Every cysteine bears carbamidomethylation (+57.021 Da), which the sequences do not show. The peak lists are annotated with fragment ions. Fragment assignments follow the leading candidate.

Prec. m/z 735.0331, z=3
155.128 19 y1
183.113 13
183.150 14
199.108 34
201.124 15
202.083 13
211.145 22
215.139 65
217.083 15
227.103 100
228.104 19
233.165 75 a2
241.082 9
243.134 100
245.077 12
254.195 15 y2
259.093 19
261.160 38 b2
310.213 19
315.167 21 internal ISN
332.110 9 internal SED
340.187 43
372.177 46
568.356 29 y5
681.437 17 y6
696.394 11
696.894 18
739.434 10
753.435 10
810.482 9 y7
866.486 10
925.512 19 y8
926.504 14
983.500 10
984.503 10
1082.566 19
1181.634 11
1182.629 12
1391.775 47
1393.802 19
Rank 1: FIIGSVSEDNSEDEISNLVK[Label:13C(6)15N(2)], strong
Formula: C88[13C]6H151N21[15N]2O37
Monoisotopic mass: 2202.0783 Da
Mass error: -0.4 ppm
Intensity explained: 25%
Bonds covered: 7 of 19
Organism: Homo sapiens
Observed mass: 2202.077 Da
Residues whose order the peaks leave open: F1-I2, I3-E12, S16-L18

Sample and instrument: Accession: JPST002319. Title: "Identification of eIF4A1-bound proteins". Organism of origin: Homo sapiens. Conditions of this sample: strain: HEK293; material: cells; extract: streptavidin pulldown; silac mix: light naive cells vs heavy SBP-tagged eIF4A1-expressing cells. The digestion used trypsin. Spectra were acquired on Q Exactive.